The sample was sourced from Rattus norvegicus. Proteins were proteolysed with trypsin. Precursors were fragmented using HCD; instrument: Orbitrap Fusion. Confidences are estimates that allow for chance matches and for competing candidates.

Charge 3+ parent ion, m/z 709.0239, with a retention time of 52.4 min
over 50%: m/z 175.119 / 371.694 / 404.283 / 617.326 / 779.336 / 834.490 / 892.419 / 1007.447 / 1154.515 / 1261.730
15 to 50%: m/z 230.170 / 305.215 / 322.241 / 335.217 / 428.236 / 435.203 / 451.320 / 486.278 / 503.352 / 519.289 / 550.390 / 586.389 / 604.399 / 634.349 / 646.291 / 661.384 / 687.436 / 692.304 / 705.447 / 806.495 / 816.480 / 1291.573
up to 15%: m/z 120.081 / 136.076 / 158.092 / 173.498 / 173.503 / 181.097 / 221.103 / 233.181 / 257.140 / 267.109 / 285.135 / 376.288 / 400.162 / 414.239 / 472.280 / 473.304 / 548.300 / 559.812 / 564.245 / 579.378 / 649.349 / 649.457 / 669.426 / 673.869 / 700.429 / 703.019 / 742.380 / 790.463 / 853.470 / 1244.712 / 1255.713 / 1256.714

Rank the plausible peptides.
(tmtpro)-VVTTEHFDLSQEMER
Estimated confidence: 99%

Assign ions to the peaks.
120.081 [F immonium], 158.092 [y1-NH3+], 175.119 [y1+], 257.140 [int HF-CO], 267.109 [int EH], 285.135 [int HF], 305.215 [whole tag], 376.288 [a1+], 400.162 [int HFD], 404.283 [b1+], 435.203 [y3+], 486.278 [b6++], 503.352 [b2+], 559.812 [b7++], 564.245 [y4+], 586.389 [b3-H2O+], 604.399 [b3+], 617.326 [b8++], 646.291 [y10++], 673.869 [b9++], 687.436 [b4-H2O+], 692.304 [y5+], 703.019 [precursor-H2O+++], 705.447 [b4+], 779.336 [y6+], 806.495 [a5+], 816.480 [b5-H2O+], 834.490 [b5+], 892.419 [y7+], 1007.447 [y8+], 1154.515 [y9+], 1291.573 [y10+]

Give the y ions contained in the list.
y1, y3, y4, y5, y6, y7, y8, y9 and y10.

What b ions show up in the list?
b1, b2, b3, b4, b5, b6, b7, b8 and b9.

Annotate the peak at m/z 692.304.
At m/z 692.304: y5+, corresponding to the last 5 residues (QEMER), charge 1+.